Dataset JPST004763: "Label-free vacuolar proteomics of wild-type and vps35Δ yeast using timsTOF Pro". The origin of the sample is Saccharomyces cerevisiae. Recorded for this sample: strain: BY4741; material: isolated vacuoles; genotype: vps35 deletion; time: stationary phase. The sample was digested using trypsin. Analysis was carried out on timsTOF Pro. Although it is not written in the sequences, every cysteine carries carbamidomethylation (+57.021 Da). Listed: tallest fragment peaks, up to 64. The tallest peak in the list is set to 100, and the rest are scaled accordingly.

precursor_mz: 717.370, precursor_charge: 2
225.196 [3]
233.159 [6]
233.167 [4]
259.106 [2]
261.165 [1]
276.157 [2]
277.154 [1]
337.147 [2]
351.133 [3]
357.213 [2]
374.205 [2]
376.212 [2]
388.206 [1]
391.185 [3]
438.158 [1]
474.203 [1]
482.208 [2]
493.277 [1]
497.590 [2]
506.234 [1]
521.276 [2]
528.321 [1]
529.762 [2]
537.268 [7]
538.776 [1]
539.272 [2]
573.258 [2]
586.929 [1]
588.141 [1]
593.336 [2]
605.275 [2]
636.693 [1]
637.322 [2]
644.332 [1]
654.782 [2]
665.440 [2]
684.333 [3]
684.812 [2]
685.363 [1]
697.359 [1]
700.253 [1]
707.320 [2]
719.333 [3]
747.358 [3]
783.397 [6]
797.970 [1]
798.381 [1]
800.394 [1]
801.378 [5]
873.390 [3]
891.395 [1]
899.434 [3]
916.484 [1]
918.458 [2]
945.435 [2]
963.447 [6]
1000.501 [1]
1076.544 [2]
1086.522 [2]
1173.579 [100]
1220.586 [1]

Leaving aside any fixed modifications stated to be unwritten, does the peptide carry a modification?
Nope.

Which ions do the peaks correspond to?
233.167 → a2
261.165 → b2
276.157 → y2
277.154 → int. LY
391.185 → y3
474.203 → int. YYF
529.762 → y8-18^2+
538.776 → y8^2+
637.322 → y5
800.394 → y6
945.435 → y7-18
963.447 → y7
1076.544 → y8
1173.579 → y9

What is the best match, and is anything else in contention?
FLPLYYFVDEK [99%]

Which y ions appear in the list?
y2, y3, y5, y6, y7, y8 and y9.